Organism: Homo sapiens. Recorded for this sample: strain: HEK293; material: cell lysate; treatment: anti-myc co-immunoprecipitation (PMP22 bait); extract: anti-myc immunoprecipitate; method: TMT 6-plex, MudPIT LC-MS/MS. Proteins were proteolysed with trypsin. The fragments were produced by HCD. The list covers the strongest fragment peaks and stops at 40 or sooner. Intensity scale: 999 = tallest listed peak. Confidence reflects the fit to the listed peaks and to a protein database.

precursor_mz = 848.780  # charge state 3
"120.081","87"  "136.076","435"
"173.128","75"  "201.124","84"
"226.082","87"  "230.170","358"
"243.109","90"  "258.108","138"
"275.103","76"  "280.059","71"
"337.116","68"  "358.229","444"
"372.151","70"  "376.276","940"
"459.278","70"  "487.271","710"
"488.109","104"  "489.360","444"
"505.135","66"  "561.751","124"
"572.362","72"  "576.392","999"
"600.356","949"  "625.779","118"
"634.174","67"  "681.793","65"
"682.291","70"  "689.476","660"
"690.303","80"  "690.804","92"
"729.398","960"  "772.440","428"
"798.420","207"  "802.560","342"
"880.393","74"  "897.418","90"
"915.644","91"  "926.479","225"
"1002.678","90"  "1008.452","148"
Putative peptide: (+229.16)-QEIEC(+47.98)QNQEYSLLLSIK(+229.16)
Confidence: very likely, 90%
Modified residues: a TMT 6/10/11-plex tag on the N-terminus, trioxidation on C5 and a TMT 6/10/11-plex tag on K17
Matched intensity: 80%
Cleavages seen: 13 of 16
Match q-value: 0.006
Protein match: Keratin, type I cytoskeletal 9 (KRT9, P35527)
Location: 428-444
Species: Homo sapiens
Observed mass: 2543.318 Da
Assigned peaks:
y3 576.392
b4 729.398
b3 600.356
y1 376.276
b2 487.271
y4 689.476
b1 358.229
y2 489.360
imm. Y 136.076
whole tag 230.170
y5 802.560
b6 1008.452
int(QE) 258.108
y6 915.644
y7 1002.678
int(QN) 243.109
int(SL) 201.124
int(SL-28) 173.128
b5 880.393
a3 572.362
int(C(+47.98)Q) 280.059
a2 459.278
int(NQE) 372.151